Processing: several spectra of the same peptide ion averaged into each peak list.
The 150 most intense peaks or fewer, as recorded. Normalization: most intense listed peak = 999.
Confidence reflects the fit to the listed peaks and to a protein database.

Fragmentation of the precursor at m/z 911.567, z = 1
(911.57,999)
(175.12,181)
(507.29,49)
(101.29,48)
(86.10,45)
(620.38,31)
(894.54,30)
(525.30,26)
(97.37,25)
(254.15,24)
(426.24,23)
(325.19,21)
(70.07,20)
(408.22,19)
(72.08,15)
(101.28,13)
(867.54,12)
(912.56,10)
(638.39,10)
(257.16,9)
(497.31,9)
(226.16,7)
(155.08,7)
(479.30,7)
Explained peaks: 70.07 = imm P; 72.08 = imm V; 86.10 = imm L/I; 155.08 = b2; 175.12 = y1; 226.16 = a3; 254.15 = b3; 325.19 = b4; 408.22 = b5-H2O; 426.24 = b5; 497.31 = a6; 507.29 = b6-H2O; 525.30 = b6; 620.38 = b7-H2O; 638.39 = b7; 894.54 = parent-NH3; 911.57 = parent; 912.56 = parent iso1
Candidate sequences:
1. GPVATVLVR | 0.99
Mods: none | Elemental formula: C41H74N12O11 | Residues whose order the peaks leave open: G1-P2

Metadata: Sample from Escherichia coli. The spectra were recorded with HCD fragmentation.